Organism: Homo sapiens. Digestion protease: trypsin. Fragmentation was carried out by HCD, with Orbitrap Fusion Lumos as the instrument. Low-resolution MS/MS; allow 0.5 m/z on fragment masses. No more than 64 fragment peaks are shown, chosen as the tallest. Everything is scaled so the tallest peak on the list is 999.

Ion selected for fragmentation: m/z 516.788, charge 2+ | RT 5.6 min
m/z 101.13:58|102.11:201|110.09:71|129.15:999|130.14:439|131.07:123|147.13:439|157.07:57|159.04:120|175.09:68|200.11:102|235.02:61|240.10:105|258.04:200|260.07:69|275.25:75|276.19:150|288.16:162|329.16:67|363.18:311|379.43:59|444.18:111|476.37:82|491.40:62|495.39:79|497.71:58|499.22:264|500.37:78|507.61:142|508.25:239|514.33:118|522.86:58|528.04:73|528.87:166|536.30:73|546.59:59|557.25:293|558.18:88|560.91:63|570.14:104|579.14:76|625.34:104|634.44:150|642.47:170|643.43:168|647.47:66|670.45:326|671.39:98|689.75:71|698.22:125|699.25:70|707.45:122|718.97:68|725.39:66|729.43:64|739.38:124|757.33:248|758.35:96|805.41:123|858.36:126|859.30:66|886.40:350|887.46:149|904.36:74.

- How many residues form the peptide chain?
  Peptide length = 9 residues.

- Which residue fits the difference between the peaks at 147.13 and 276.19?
  The spacing comes out at 129.06. That corresponds to glutamate (E), residue mass 129.04.

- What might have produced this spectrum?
  RASEIISEK
Certainty: almost certain

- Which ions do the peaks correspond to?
  129.15 (a1) | 147.13 (y1) | 200.11 (a2) | 258.04 (y2-H2O) | 276.19 (y2) | 363.18 (y3) | 444.18 (b4) | 476.37 (y4) | 507.61 (p-H2O++) | 557.25 (b5) | 558.18 (b5 iso1) | 670.45 (b6) | 671.39 (b6 iso1) | 729.43 (a7) | 739.38 (b7-H2O) | 757.33 (b7) | 758.35 (b7 iso1) | 805.41 (y7) | 886.40 (b8) | 887.46 (b8 iso1)

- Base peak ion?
  The identity of the m/z 129.15 peak is a1: the first residue (R), charge 1+, minus CO.

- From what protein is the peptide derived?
  Nebulin (NEB, P20929), residues 2437 to 2445.